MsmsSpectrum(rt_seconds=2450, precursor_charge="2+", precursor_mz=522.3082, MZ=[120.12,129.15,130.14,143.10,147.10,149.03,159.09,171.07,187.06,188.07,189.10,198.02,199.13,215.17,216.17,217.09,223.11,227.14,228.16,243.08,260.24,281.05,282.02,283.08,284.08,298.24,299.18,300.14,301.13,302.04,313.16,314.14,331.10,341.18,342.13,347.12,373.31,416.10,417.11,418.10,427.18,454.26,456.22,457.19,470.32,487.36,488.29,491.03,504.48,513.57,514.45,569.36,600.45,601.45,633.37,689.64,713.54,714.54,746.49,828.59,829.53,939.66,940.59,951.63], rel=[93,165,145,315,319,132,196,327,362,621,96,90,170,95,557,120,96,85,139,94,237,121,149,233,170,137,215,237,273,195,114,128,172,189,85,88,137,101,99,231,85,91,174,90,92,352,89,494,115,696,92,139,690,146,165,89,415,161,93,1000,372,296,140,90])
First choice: NTDILNIIK (confidence 99%)
Molecular formula: C46H82N12O15; Precursor error: -0.4 ppm; Explained intensity: 49%; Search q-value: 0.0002; Source protein: Peptidase M16 domain protein (Ccel_2447, B8I611); Organism: Ruminiclostridium cellulolyticum
Fragment ions: 147.10 -> y1, 260.24 -> y2, 373.31 -> y3, 487.36 -> y4, 600.45 -> y5, 713.54 -> y6, 828.59 -> y7, 216.17 -> b2, 331.10 -> b3, 129.15 -> y1-H2O, 470.32 -> y4-NH3, 199.13 -> b2-NH3, 313.16 -> b3-H2O, 314.14 -> b3-NH3, 427.18 -> b4-NH3, 188.07 -> a2, 513.57 -> parent-H2O^2, 488.29 -> y4 M+1, 601.45 -> y5 M+1, 714.54 -> y6 M+1, 829.53 -> y7 M+1

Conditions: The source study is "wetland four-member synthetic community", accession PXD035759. Recorded for this sample: organism: Ruminiclostridium cellulolyticum + Desulfovibrio vulgaris + Methanospirillum hungatei + Methanosaeta concilii; strain: H10 + Hildenborough + JF-1 + GP6; material: cells (quad-culture cell pellet); medium: modified VM medium with 10 g/L cellulose. Protease used: trypsin. Precursors were fragmented using HCD; instrument: LTQ Orbitrap Elite. Expect fragment mass errors of up to 0.5 m/z.